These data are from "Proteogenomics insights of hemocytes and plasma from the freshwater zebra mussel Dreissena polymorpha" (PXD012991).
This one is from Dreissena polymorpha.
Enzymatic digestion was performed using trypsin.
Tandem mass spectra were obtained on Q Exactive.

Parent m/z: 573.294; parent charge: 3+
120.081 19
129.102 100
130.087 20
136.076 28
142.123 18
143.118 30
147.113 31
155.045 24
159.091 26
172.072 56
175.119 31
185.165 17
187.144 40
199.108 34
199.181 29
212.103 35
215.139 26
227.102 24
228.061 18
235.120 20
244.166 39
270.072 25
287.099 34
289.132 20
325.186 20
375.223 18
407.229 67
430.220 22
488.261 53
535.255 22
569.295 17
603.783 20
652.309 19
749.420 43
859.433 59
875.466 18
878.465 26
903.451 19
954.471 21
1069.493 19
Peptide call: ITLSPHDGPPMEQAPK (0.90)
Modified residues: none; Share of listed intensity explained: 36%; Source protein: protein-tyrosine-phosphatase (DPMN_129970, A0A9D4JXX9); Precursor neutral mass: 1716.860 Da; Order taken from the database: I1-T2, L3-S4, G8-A14
Assignments: y_1 +K at 147.11; y_2 +P at 244.17; y_9 at 954.47; y_10 +D at 1069.49; y_10 2+ at 535.26; y_11 2+ +H at 603.78; y_12 2+ +P at 652.31; b_2 +IT at 215.14; b_6 2+ at 325.19; y_1-H2O at 129.10; y_1-NH3 at 130.09; a_2 at 187.14; parent 2+ at 859.43